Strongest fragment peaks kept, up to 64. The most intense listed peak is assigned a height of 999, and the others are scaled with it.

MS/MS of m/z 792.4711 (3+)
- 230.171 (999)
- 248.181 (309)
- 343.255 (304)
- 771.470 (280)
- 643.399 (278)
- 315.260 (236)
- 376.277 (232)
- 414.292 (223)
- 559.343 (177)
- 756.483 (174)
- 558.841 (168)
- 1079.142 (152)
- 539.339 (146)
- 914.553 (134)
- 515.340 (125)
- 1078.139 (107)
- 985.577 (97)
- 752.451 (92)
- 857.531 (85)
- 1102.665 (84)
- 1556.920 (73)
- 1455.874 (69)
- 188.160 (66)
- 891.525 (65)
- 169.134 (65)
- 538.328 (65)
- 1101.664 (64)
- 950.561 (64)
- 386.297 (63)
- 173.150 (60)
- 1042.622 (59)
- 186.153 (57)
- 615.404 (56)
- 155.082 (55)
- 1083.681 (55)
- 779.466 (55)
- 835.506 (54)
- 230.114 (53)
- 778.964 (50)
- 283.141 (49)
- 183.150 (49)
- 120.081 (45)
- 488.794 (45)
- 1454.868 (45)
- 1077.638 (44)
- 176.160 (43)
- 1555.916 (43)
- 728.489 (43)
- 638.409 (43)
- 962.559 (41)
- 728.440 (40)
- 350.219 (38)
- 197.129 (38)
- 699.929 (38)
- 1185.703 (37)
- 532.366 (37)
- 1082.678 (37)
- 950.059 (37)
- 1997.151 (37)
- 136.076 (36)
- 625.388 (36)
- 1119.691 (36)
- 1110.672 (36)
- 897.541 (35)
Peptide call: (tmt)-LATQLTGPVM(ox)PIRNVYK(tmt) (prob. 0.99)
Modifications: a TMT 6/10/11-plex tag on the N-terminus, oxidation on M10 and a TMT 6/10/11-plex tag on K17; Chemical formula: C102[13C]8H185N25[15N]2O28S; Observed mass: 2374.391 Da; Residues whose order the peaks leave open: P8-V9, M10-R13
Annotated peaks:
Y immonium: 136.076
cleaved tag: 230.171
a1: 315.260
b1: 343.255
y1: 376.277
a2: 386.297
b2: 414.292
b3: 515.340
y2: 539.339
a4: 615.404
b4-H2O: 625.388
y3: 638.409
b4: 643.399
a5: 728.489
y4: 752.451
b5: 756.483
b6: 857.531
y5-NH3: 891.525
b7: 914.553
a9: 1082.678
y7-NH3: 1101.664
y7-NH3 isotope: 1102.665
b9: 1110.672
y11-CH4SO: 1454.868
y11-CH4SO isotope: 1455.874
y12-CH4SO: 1555.916
y12-CH4SO isotope: 1556.920

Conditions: The specimen is from Mus musculus. Conditions of this sample: material: spinal cord, Triton X-100 insoluble fraction; extract: 0.5% Triton X-100 insoluble fraction. The proteins underwent trypsin digestion. The measurements were made on Orbitrap Fusion Lumos.